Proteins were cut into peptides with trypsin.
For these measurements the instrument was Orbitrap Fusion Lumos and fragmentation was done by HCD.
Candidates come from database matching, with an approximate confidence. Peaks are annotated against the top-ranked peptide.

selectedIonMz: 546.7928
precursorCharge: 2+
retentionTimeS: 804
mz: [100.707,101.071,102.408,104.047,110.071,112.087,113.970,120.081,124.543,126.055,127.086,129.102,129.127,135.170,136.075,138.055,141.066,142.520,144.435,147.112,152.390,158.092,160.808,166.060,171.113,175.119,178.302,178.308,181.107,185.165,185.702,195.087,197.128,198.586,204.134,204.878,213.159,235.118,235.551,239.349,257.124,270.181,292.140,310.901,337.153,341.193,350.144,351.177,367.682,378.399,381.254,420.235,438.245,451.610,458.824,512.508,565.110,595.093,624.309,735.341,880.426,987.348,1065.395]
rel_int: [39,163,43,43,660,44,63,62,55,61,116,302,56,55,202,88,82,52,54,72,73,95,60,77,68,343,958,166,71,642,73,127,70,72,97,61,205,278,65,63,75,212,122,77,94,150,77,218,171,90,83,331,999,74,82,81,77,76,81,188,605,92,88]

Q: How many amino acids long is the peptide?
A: Residue count: 11.

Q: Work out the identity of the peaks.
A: y1 147.11, y2 204.13, y3 341.19, y4 438.25, y6 624.31, y9 880.43, b2 213.16, b3 270.18, y1-H2O 129.10, y4-H2O 420.24, y7-NH3 735.34, y7-H2O(2+) 367.68, a2 185.17, int. LG 171.11, int. HG 195.09, int. PH 235.12, int. GAQ 257.12, int. PHG 292.14, int. DPH 350.14, imm(Q) 101.07, imm(H) 110.07

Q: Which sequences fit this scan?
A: VLGAQADPHGK (99%)

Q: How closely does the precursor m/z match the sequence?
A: By calculation the m/z is 546.7935, which means an error of -1.2 ppm.